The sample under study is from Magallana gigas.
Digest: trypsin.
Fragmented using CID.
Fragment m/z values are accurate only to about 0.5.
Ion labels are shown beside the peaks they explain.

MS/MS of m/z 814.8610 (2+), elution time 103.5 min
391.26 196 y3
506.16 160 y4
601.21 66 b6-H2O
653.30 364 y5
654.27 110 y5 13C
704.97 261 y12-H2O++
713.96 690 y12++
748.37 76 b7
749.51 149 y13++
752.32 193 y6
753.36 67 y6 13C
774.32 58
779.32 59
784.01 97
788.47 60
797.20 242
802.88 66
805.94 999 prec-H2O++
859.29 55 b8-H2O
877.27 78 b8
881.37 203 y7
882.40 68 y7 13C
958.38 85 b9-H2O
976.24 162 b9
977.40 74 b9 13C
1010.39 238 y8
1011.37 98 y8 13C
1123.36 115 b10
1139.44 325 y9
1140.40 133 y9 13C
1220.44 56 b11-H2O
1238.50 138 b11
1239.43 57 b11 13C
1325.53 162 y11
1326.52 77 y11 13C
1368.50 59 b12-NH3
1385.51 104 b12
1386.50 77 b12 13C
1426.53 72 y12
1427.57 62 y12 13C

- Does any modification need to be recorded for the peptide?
  No, none to report.

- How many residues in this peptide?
  The peptide is 14 residues long.

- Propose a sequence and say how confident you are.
  MATGEEEEVFDFPK (prob. 99%)

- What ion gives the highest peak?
  The signal at m/z 805.94 is annotated prec-H2O++: the whole peptide after loss of water.